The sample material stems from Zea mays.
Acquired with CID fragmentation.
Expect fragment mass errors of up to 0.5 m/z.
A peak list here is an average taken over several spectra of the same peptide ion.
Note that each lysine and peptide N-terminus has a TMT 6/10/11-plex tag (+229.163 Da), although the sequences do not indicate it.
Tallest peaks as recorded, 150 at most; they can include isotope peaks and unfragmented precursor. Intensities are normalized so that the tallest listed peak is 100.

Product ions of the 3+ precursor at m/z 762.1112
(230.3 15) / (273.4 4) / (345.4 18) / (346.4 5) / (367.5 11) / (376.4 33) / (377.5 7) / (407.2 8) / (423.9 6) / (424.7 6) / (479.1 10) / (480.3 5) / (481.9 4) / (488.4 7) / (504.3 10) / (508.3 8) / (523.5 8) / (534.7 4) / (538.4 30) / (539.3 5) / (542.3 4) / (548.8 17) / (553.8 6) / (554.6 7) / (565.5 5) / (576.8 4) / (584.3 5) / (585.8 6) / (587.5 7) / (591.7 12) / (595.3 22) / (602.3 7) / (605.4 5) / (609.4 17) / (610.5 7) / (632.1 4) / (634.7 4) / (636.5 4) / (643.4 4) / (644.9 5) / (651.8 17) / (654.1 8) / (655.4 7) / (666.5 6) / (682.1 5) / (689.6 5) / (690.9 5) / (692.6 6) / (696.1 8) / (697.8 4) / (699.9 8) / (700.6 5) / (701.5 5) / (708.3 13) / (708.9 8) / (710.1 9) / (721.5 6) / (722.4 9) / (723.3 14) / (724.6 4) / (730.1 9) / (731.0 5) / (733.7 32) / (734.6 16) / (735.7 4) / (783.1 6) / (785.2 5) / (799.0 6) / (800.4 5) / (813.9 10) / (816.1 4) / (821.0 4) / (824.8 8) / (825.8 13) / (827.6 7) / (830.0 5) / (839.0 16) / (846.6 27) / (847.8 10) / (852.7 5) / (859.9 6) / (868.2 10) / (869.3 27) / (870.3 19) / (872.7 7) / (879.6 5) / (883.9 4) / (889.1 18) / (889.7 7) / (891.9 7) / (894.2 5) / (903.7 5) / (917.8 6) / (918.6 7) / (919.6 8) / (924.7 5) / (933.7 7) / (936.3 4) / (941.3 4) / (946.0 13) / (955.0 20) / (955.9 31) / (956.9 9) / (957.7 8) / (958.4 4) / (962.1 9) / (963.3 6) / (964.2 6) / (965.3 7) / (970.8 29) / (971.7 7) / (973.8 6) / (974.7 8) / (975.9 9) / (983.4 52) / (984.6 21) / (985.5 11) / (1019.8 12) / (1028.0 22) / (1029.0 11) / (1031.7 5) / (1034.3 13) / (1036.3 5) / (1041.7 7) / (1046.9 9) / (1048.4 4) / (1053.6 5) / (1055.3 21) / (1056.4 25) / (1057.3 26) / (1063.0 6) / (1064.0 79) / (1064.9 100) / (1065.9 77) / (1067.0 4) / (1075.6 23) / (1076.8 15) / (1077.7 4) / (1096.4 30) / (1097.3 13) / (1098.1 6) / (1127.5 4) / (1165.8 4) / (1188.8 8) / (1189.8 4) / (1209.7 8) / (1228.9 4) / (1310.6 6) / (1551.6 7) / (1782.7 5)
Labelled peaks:
  376.4 y1 +K
  733.7 y2 +K
  367.5 y2(2+)
  846.6 y3 +L
  974.7 y4 +Q
  1075.6 y5 +T
  538.4 y5(2+)
  1188.8 y6 +L
  595.3 y6(2+)
  651.8 y7(2+) +I
  708.3 y8(2+) +N
  839.0 y10(2+) +ME
  889.1 y11(2+) +T
  970.8 y12(2+) +Y
  345.4 b1 +D
  508.3 b2 +Y
  609.4 b3 +T
  869.3 b5 +ME
  983.4 b6 +N
  1096.4 b7 +I
  548.8 b7(2+)
  1310.6 b9 +LT
  1551.6 b11 +QL
  955.0 b12(2+) +K
  722.4 b4-H2O
  946.0 b12-H2O(2+)
  377.5 y1 M+1
  610.5 b3 M+1
  734.6 y2 M+1
  870.3 b5 M+1
  984.6 b6 M+1
  1076.8 y5 M+1
  1097.3 b7 M+1
  1189.8 y6 M+1
Interpretation: DYTMENILTQLKK
Confidence: very high
Mods: only the fixed ones
Explained intensity: 36%